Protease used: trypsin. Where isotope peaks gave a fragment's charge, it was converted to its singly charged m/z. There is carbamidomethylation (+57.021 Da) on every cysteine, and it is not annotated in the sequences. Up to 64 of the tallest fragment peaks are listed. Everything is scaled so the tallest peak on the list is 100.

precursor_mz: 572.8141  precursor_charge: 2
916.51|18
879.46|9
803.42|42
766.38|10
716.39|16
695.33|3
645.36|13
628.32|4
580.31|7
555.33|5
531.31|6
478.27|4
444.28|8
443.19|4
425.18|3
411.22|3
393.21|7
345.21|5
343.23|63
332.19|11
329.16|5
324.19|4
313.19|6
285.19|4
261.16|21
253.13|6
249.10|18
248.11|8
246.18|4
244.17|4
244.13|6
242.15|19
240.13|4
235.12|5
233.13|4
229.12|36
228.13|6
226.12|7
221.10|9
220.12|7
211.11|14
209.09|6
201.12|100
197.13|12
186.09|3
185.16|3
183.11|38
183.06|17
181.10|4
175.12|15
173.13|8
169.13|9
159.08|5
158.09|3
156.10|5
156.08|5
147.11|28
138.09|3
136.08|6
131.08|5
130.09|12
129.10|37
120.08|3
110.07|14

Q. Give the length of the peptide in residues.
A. 11 residues.

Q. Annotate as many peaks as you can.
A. {"y1": 147.11, "y2": 246.18, "y3": 343.23, "y4": 444.28, "y5": 531.31, "y6": 645.36, "y7": 716.39, "y8": 803.42, "y9": 916.51, "b2": 229.12, "y1-H2O": 129.10, "y1-NH3": 130.09, "y8-H2O++": 393.21, "b2-H2O": 211.11, "b3-H2O": 324.19, "b4-H2O": 411.22, "a2": 201.12, "internal-SA-CO": 131.08, "internal-AN-CO": 158.09, "internal-SA": 159.08, "internal-PV-CO": 169.13, "internal-AN": 186.09, "internal-PV": 197.13}

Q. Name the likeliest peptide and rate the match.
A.
1) EVISANSTPVK [99%]